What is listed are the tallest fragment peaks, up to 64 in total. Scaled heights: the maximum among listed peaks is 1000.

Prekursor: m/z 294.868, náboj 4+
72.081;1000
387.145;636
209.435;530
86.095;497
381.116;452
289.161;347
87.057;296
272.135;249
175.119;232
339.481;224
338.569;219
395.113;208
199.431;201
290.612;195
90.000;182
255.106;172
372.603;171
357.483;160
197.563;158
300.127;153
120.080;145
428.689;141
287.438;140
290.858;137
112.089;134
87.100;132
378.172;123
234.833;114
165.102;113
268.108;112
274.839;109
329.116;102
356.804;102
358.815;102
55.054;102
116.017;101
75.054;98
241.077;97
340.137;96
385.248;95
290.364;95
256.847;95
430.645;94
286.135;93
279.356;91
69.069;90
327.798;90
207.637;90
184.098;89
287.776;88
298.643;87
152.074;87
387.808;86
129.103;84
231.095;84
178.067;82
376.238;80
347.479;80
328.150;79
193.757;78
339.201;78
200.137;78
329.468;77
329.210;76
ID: no reliable match
Neutral mass: 1175.443 Da

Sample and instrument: The sample was prepared from Homo sapiens. Recorded for this sample: material: kidney explant tissue (formalin-fixed paraffin-embedded); clinical group: non-diabetic control. Proteolysis: trypsin. The instrument was 6550 iFunnel Q-TOF LC/MS, and the fragmentation method was CID.